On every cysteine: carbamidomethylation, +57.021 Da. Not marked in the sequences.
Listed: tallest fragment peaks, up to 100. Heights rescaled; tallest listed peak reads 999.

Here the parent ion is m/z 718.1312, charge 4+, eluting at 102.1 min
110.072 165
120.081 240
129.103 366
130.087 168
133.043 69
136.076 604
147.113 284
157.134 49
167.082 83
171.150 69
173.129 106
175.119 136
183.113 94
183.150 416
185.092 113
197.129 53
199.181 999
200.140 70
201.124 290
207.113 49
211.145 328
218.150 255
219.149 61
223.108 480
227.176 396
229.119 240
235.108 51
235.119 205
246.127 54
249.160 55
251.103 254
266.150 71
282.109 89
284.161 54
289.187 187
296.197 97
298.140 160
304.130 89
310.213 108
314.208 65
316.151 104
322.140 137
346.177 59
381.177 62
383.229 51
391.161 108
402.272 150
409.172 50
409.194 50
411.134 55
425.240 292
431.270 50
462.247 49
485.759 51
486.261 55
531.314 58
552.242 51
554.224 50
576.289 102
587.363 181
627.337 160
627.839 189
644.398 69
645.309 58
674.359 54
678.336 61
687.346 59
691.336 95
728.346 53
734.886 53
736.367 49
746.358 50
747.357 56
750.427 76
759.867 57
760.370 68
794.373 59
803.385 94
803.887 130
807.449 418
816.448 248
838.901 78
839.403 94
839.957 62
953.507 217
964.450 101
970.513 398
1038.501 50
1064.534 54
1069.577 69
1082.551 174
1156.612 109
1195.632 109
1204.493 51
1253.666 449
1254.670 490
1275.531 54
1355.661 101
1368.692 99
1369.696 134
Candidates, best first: {"IDSIPHLNNSTPLVDPSVYGYGVQKR": "90%"}
Mods: none; Chemical formula: C128H201N35O40; Precursor error: +6.5 ppm; Cleavages seen: 12 of 25; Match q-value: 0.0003; Precursor neutral mass: 2868.496 Da
Annotation: 110.072 imm. H, 136.076 imm. Y, 175.119 y1, 201.124 a2, 229.119 b2, 266.150 internal-PSV-H2O, 284.161 internal-PSV, 298.140 b3-H2O, 310.213 internal-PLV, 316.151 b3, 425.240 internal-PLVD, 431.270 y3, 462.247 internal-PHLN, 485.759 y8^2, 486.261 y8^2 13C, 576.289 internal-PHLNN, 587.363 y5, 627.337 y11^2, 627.839 y11^2 13C, 750.427 y6, 807.449 y7, 970.513 y8, 1069.577 y9, 1156.612 y10, 1253.666 y11, 1254.670 y11 13C, 1368.692 y12, 1369.696 y25-H2O^2
Likely interfering peptide: LLSYASYCIEHGDLELAAK (3+, m/z 718.36): 147.113 y1, 218.150 y2, 227.176 b2, 289.187 y3, 314.208 b3, 402.272 y4, 531.314 y5, 644.398 y6, 816.448 y8, 953.507 y9, 1082.551 y10, 1195.632 y11, 1355.661 y12

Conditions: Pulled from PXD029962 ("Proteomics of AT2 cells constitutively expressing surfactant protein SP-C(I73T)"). Organism(s): Mus musculus. Conditions of this sample: strain: C57BL/6J; material: isolated lung alveolar type 2 cells; genotype: Sftpc I73T knock-in (I73T/CreERT). The proteins had been digested by trypsin. Recorded with HCD fragmentation (instrument: Q Exactive HF).